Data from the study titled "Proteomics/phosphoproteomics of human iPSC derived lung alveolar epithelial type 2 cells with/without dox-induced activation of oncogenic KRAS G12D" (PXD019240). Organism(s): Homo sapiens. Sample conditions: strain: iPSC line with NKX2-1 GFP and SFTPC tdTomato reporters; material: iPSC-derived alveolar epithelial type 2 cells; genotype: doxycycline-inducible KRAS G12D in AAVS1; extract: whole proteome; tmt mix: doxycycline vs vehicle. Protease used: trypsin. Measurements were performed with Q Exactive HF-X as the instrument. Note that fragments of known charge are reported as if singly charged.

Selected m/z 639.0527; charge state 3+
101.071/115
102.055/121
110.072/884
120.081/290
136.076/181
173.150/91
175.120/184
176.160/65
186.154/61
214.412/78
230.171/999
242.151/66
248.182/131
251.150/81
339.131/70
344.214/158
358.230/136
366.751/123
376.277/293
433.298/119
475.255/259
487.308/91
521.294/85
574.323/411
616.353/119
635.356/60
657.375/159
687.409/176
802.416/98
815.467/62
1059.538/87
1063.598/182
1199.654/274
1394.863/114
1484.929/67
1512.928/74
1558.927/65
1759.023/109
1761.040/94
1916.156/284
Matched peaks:
ion	m/z
y1 +K[+229.1629]	376.277
y2 +G	433.298
y8	1394.863
b1 +[+229.1629]-Q	358.230
b2 +Y	521.294
immonium Q	101.071
immonium F	120.081
immonium Y	136.076
intact tag	230.171
Plausible peptides:
- [+229.1629]-QYPK[+229.1629]FNFVGK[+229.1629] (high, 90%)
PTMs: a TMT 6/10/11-plex tag on the N-terminus, a TMT 6/10/11-plex tag on K4 and a TMT 6/10/11-plex tag on K10 | Formula: C84[13C]12H146N17[15N]3O20 | Theoretical neutral mass: 1914.1336 Da | Backbone bonds with an ion: 4 of 9 | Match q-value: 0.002 | Measured neutral mass: 1914.136 Da